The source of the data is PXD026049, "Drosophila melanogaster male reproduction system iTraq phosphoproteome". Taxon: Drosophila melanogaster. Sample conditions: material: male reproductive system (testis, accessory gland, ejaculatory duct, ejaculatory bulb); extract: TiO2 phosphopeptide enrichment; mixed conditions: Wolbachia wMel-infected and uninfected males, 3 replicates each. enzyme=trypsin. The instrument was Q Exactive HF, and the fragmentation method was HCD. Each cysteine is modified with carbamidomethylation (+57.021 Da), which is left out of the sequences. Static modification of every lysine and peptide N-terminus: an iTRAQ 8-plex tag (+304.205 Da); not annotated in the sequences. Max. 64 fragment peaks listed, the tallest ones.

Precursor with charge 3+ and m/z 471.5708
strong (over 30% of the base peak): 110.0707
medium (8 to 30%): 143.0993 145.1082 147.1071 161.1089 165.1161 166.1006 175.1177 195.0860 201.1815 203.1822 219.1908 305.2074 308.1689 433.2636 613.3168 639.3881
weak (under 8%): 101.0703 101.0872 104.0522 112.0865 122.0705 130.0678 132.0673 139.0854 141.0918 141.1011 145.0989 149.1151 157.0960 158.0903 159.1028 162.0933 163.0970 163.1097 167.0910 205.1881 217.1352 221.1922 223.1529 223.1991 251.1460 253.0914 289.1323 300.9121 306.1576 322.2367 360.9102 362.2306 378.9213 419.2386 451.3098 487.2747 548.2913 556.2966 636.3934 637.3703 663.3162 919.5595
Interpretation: QDDHGHIMR
Chance of being right: 99%
Modified residues: only the fixed ones
Calculated mass: 1411.6933 Da
Error: -2.0 ppm
Matched intensity: 44%
Bond coverage: 8 of 8
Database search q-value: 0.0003
Source protein: Heat shock protein 26 (Hsp26, P02517)
Position in protein: 122-130
Neutral mass: 1411.691 Da
Fragment assignments: 175.1177: y(1); 306.1576: y(2); 419.2386: y(3); 556.2966: y(4); 613.3168: y(5); 433.2636: b(1); 548.2913: b(2); 663.3162: b(3); 158.0903: y(1)-NH3; 289.1323: y(2)-NH3; 308.1689: internal GHI; 101.0703: Imm-Q; 104.0522: Imm-M; 110.0707: Imm-H; 112.0865: Imm-R-NH3; 305.2074: tag ion